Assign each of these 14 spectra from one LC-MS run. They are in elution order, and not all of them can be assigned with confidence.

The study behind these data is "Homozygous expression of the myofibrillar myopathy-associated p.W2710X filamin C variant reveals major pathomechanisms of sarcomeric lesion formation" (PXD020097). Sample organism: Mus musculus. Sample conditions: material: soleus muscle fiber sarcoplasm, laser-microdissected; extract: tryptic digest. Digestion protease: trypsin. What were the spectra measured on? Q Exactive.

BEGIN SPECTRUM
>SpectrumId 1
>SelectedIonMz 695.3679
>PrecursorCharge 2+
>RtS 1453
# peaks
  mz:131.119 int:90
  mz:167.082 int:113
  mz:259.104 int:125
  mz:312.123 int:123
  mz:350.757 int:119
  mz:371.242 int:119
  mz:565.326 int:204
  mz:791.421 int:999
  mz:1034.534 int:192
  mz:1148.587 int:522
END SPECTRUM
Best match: LQNSGVPEGHPVR - high, 90%
Modified residues: none; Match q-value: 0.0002; Species: Mus musculus
Explained peaks: 259.104 is internal NSG, 371.242 is y3, 565.326 is y5, 791.421 is y7, 1034.534 is y10, 1148.587 is y11

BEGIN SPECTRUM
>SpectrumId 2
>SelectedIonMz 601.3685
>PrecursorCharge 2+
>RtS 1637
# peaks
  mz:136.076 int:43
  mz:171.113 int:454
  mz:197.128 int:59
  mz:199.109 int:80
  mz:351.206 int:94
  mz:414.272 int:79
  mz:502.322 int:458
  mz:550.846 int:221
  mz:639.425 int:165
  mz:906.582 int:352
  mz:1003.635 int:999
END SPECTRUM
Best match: TPPPVAPKPAVK - high, 90%
Modified residues: none; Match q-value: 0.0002; Species: Mus musculus
Explained peaks: 171.113 is a2, 197.128 is internal PV, 199.109 is b2, 414.272 is y4, 502.322 is y10++, 550.846 is y11++, 639.425 is y6, 906.582 is y9, 1003.635 is y10

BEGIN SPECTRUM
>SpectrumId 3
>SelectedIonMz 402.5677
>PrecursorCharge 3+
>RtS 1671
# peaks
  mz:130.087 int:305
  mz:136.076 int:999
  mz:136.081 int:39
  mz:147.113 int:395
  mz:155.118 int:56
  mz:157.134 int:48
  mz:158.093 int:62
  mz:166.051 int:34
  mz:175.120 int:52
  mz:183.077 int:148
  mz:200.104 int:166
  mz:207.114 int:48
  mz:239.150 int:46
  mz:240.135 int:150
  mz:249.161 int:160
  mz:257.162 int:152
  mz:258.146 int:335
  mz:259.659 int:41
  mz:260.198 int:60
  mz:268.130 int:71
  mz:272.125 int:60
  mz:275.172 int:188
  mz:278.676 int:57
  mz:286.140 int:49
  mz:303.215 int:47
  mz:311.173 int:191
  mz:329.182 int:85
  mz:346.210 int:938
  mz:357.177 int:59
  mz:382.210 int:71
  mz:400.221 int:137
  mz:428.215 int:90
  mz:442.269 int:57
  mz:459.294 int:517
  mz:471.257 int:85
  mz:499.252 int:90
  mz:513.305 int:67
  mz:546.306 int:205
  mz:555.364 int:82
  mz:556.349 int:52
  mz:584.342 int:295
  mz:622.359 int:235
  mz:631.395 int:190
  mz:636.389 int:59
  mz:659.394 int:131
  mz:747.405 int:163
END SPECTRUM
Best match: IKEAAAYIAQK - very high, 99%
Modified residues: none; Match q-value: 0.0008; Species: Mus musculus
Explained peaks: 130.087 is y1-NH3, 136.076 is immonium Y, 147.113 is y1, 200.104 is internal AQ, 257.162 is y2-H2O, 258.146 is y2-NH3, 272.125 is internal EAA, 275.172 is y2, 329.182 is y3-NH3, 346.210 is y3, 400.221 is internal KEAA, 442.269 is b4, 459.294 is y4, 513.305 is b5, 556.349 is a6, 584.342 is b6, 622.359 is y5, 747.405 is b7

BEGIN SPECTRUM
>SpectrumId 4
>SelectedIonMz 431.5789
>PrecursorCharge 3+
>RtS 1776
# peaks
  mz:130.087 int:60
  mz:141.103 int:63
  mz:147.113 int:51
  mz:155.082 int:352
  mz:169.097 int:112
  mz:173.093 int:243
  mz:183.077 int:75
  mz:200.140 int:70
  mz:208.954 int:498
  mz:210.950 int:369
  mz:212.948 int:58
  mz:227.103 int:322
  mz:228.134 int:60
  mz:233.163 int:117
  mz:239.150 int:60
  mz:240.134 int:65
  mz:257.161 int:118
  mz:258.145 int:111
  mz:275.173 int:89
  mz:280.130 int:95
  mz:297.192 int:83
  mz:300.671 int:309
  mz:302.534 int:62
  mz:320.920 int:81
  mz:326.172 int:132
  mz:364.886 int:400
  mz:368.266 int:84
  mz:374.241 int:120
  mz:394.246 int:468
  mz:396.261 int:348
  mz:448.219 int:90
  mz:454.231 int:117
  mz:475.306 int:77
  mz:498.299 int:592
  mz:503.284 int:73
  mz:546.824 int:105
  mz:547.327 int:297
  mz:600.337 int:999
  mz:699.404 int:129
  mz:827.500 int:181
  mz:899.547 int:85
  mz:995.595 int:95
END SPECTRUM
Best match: EAPPAKVPEVQK - very high, 99%
Modified residues: none; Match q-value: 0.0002; Species: Mus musculus
Explained peaks: 130.087 is y1-NH3, 141.103 is internal AP-CO, 147.113 is y1, 169.097 is internal AP, 173.093 is a2, 183.077 is b2-H2O, 200.140 is internal AK, 227.103 is internal PE, 228.134 is internal VQ, 257.161 is y2-H2O, 258.145 is y2-NH3, 275.173 is y2, 280.130 is b3-H2O, 297.192 is internal PAK, 300.671 is y5++, 326.172 is internal VPE, 364.886 is y10+++, 374.241 is y3, 394.246 is internal PPAK, 396.261 is internal PAKV, 448.219 is b5-H2O, 454.231 is internal PEVQ, 498.299 is y9++, 503.284 is y4, 546.824 is y10++, 600.337 is y5, 699.404 is y6, 827.500 is y7, 995.595 is y9

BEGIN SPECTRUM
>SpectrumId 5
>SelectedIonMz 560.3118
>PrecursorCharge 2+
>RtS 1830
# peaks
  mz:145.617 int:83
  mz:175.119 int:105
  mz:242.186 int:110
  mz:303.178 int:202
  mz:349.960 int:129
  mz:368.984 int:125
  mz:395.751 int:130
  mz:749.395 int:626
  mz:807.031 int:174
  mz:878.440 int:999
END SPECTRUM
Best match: LKEFLGEQR - very high, 99%
Modified residues: none; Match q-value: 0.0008; Species: Mus musculus
Explained peaks: 175.119 is y1, 242.186 is b2, 303.178 is y2, 749.395 is y6, 878.440 is y7

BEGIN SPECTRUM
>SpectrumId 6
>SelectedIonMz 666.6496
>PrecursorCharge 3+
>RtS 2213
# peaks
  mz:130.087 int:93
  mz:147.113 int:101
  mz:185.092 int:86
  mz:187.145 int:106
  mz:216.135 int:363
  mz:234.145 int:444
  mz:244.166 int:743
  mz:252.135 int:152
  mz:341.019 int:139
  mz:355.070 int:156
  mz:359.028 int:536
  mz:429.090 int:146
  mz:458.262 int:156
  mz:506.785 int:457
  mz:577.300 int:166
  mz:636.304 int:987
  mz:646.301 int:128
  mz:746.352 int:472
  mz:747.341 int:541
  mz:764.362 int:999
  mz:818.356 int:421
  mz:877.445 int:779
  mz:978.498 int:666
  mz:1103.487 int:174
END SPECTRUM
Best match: SKEATEGDTTTLQC[Carbamidomethyl]ELSK - very high, 99%
Modified residues: carbamidomethylation on C14; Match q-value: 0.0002; Species: Mus musculus
Explained peaks: 130.087 is y1-NH3, 147.113 is y1, 216.135 is b2, 234.145 is y2, 458.262 is y4-H2O, 636.304 is y5, 646.301 is b6, 746.352 is y6-H2O, 747.341 is y6-NH3, 764.362 is y6, 818.356 is b8, 877.445 is y7, 978.498 is y8, 1103.487 is b11-H2O

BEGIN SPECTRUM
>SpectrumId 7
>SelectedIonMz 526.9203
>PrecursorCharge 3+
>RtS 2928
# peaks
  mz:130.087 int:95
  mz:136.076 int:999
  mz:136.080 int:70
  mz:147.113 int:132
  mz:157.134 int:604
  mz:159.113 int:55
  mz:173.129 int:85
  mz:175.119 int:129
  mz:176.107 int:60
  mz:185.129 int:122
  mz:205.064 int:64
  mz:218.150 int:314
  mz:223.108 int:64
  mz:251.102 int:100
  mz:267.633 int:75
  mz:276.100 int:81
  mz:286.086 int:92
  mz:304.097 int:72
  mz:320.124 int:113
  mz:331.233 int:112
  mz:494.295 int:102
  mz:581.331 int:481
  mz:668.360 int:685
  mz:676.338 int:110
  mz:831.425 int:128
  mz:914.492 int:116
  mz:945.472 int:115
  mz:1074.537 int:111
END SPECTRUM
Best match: ALSSM[Oxidation]GANYSSYLAK - very high, 99%
Modified residues: oxidation on M5; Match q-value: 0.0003; Species: Mus musculus
Explained peaks: 130.087 is y1-NH3, 136.076 is immonium Y, 147.113 is y1, 157.134 is a2, 185.129 is b2, 205.064 is internal M[Oxidation]G, 218.150 is y2, 223.108 is internal YS-CO, 251.102 is internal YS, 276.100 is internal M[Oxidation]GA, 331.233 is y3, 494.295 is y4, 581.331 is y5, 668.360 is y6, 831.425 is y7, 945.472 is y8

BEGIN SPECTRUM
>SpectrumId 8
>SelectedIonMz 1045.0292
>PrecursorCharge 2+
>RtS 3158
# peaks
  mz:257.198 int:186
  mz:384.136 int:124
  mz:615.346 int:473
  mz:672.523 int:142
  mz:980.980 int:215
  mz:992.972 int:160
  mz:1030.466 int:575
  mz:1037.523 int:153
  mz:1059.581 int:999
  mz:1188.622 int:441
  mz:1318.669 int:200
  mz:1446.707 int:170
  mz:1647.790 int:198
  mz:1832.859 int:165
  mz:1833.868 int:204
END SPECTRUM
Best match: KKGEAEEEEPFSLPLTER - high, 90%
Modified residues: none; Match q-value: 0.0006; Species: Mus musculus
Explained peaks: 257.198 is b2, 615.346 is y5, 980.980 is y17++, 1030.466 is b9, 1059.581 is y9, 1188.622 is y10, 1446.707 is y12, 1832.859 is y16, 1833.868 is y16 iso1

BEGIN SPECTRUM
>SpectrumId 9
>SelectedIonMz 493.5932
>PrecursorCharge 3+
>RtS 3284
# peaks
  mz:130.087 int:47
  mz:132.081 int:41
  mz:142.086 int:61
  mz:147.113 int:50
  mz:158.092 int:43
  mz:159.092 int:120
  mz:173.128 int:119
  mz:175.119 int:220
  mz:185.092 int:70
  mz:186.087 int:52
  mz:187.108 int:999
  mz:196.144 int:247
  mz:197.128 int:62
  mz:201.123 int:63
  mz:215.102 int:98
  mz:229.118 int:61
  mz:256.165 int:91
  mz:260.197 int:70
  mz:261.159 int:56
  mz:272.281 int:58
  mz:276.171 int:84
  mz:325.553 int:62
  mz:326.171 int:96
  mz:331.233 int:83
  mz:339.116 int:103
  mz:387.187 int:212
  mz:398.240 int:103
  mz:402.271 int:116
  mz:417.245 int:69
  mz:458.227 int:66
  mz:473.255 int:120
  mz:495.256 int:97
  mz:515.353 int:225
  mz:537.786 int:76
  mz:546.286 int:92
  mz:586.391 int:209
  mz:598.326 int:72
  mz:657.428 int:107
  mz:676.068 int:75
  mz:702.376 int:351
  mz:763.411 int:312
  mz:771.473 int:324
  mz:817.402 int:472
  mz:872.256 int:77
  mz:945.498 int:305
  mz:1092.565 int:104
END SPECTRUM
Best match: VTWFKDGVEIER - very high, 99%
Modified residues: none; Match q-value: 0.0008; Species: Mus musculus
Explained peaks: 158.092 is y1-NH3, 159.092 is immonium W, 173.128 is a2, 175.119 is y1, 201.123 is b2, 417.245 is y3, 473.255 is y8++, 537.786 is y9-H2O++, 546.286 is y4, 702.376 is y6, 817.402 is y7, 945.498 is y8, 1092.565 is y9

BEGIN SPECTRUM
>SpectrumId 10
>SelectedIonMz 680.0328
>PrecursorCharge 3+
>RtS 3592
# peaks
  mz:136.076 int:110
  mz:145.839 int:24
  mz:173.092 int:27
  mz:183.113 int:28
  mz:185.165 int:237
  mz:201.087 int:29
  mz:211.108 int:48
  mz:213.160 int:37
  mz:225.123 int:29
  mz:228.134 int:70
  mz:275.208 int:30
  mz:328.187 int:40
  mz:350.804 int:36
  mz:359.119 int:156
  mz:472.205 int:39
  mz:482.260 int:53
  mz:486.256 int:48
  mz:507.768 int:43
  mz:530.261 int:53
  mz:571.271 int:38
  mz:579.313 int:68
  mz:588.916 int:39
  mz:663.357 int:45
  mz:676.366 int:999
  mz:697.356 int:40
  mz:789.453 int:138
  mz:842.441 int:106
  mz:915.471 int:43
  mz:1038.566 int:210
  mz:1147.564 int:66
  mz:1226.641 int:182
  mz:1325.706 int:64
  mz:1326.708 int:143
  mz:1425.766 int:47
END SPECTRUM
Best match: VQAESVVVSTPVQEFYKK - high, 90%
Modified residues: none; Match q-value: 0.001; Species: Mus musculus
Explained peaks: 136.076 is immonium Y, 211.108 is b2-NH3, 228.134 is b2, 275.208 is y2, 663.357 is y11++, 697.356 is y5-NH3, 842.441 is y6, 1038.566 is y8, 1226.641 is y10, 1325.706 is y11
Looks chimeric with: VLDQDIPPSFTK (2+), giving 213.160 is b2, 328.187 is b3, 482.260 is y4, 571.271 is b5, 579.313 is y5, 676.366 is y6, 789.453 is y7, 1147.564 is y10

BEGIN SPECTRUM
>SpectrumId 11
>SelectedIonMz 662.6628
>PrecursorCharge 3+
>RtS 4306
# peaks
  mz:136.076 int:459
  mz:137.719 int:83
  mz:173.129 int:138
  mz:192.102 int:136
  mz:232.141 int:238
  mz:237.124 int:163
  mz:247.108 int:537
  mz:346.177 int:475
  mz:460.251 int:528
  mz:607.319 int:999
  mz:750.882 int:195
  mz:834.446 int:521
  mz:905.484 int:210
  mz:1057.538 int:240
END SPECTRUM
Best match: YTVVAGGNMSTANLFVEGR - high, 90%
Modified residues: none; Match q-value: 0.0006; Species: Mus musculus
Explained peaks: 136.076 is immonium Y, 232.141 is y2, 237.124 is a2, 247.108 is b2-H2O, 346.177 is b3-H2O, 460.251 is y4, 607.319 is y5, 834.446 is y7, 905.484 is y8

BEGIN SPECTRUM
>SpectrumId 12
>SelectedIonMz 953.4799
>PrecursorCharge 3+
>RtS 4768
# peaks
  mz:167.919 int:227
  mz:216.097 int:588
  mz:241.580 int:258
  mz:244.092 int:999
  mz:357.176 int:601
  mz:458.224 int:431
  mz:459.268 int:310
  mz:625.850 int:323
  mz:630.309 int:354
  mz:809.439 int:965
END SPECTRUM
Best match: NEITLQWTKPVYDGGSM[Oxidation]ITGYIVEK - low, 60%
Explained peaks: 216.097 is a2, 244.092 is b2, 357.176 is b3, 458.224 is b4, 809.439 is y7

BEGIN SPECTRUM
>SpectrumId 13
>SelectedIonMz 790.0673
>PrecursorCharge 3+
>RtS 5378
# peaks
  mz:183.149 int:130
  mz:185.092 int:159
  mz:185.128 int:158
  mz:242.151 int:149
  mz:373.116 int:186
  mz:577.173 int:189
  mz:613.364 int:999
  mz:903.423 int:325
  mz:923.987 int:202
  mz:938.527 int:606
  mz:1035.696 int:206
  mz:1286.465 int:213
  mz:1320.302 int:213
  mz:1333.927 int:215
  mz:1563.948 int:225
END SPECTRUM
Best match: AILGLPNSVEEM[Oxidation]C[Carbamidomethyl]PDIPVLER - low, 60%
Explained peaks: 185.128 is b2, 373.116 is internal C[Carbamidomethyl]PD, 613.364 is y5, 938.527 is y8

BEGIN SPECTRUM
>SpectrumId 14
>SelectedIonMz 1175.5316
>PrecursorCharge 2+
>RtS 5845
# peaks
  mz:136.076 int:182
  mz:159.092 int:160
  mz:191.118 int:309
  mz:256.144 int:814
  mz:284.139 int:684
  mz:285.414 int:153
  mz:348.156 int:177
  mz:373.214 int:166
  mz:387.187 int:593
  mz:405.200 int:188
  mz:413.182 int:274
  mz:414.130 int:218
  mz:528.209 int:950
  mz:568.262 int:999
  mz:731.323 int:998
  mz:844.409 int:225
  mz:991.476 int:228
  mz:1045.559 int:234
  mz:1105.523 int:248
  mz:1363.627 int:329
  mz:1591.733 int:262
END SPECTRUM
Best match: AFEPWEDIQENFLYYEEK - high, 90%
Modified residues: none; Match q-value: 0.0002; Species: Mus musculus
Explained peaks: 136.076 is immonium Y, 159.092 is immonium W, 191.118 is a2, 256.144 is internal PW-CO, 284.139 is internal PW, 348.156 is b3, 387.187 is y3-H2O, 405.200 is y3, 413.182 is internal EPW, 528.209 is internal PWED, 568.262 is y4, 731.323 is y5, 844.409 is y6, 991.476 is y7, 1105.523 is y8